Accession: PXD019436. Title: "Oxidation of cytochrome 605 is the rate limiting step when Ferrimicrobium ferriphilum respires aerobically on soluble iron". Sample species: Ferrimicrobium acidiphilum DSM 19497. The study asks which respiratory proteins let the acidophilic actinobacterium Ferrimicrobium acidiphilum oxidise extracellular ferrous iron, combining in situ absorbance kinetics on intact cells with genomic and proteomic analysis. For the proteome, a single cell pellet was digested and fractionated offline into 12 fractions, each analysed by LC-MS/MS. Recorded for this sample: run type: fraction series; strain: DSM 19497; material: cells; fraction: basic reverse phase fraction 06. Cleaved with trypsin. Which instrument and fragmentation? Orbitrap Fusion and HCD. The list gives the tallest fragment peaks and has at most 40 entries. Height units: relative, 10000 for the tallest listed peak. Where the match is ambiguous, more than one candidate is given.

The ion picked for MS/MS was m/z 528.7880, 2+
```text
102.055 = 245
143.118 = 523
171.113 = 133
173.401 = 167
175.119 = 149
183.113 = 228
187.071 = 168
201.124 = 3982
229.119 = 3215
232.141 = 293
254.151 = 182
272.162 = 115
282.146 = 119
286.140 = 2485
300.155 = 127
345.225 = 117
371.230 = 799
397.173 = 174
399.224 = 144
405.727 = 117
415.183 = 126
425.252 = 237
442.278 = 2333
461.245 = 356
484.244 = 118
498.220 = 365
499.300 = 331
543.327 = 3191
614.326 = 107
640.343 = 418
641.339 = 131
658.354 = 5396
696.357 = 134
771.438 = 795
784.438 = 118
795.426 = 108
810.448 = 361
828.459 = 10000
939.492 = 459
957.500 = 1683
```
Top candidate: VEGIDTPLGR - 0.99
PTMs: none
Chemical formula: C45H77N13O16
Monoisotopic mass: 1055.5611 Da
Precursor mass error: +0.3 ppm
Intensity explained: 93%
Bond coverage: 9 of 9
Organism: Ferrimicrobium acidiphilum
Residues whose order the peaks leave open: none
Annotation: y(8) 828.459, y(6) 658.354, a(2) 201.124, b(2) 229.119, y(5) 543.327, b(3) 286.140, y(4) 442.278, y(9) 957.500, a(4) 371.230, y(7) 771.438, GI-CO internal 143.118, y(9)-H2O 939.492, y(6)-H2O 640.343, y(8)-H2O 810.448, y(2) 232.141, immonium E 102.055, y(4)-NH3 425.252, EG internal 187.071, y(1) 175.119, b(4) 399.224, GI internal 171.113, EGI internal 300.155, EGID internal 415.183, EGI-H2O internal 282.146, y(3) 345.225, y(8)-H2O^2+ 405.727